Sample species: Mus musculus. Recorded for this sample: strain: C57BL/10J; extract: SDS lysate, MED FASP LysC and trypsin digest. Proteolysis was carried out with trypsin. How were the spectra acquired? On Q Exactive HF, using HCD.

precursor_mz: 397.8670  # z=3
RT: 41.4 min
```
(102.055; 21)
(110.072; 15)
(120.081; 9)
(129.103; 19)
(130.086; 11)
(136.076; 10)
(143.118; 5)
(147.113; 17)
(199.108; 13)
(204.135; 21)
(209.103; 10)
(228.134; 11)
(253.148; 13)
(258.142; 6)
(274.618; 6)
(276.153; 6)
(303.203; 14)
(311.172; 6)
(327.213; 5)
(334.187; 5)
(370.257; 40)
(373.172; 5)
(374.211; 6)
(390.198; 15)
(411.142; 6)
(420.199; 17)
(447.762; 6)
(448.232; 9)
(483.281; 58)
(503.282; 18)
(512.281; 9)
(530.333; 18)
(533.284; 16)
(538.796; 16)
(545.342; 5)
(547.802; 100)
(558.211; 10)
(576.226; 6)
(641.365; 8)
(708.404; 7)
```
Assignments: 102.055 [imm. E] | 110.072 [imm. H] | 120.081 [imm. F] | 129.103 [y1-18] | 130.086 [y1-17] | 147.113 [y1] | 258.142 [y2-18] | 276.153 [y2] | 373.172 [y3-17] | 390.198 [y3] | 411.142 [b4-18] | 503.282 [y4] | 558.211 [b5-18] | 576.226 [b5]
Likeliest peptide: TCHSFIINEK (prob. 99%)
Molecular formula: C52H82N14O16S
Precursor error: +3.2 ppm
Bonds covered: 5 of 9
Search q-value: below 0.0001
From protein: Eukaryotic translation initiation factor 3 subunit C (Eif3c, Q8R1B4)